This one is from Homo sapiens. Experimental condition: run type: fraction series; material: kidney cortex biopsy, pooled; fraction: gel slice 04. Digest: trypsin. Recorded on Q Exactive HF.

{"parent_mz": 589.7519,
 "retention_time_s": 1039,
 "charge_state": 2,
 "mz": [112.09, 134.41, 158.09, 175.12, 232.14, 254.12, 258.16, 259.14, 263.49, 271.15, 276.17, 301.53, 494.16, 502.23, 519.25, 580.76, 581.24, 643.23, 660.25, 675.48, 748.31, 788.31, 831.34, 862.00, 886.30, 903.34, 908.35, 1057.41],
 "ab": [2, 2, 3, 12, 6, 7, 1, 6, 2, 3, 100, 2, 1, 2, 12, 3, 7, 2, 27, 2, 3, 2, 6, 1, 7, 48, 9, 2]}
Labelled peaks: imm. R-NH3 112.09, y1-NH3 158.09, y1 175.12, b2-NH3 254.12, y2-H2O 258.16, y2-NH3 259.14, b2 271.15, y2 276.17, y4 519.25, precursor-NH3^2 581.24, b5-NH3 643.23, b5 660.25, y6 748.31, b6 788.31, b7-NH3 886.30, b7 903.34, y7 908.35
Leading candidate: NRC[Carbamidomethyl]NDQDTR (confidence 99%)
Formula: C42H71N19O19S | Precursor error: -0.2 ppm | Neutral mass: 1177.489 Da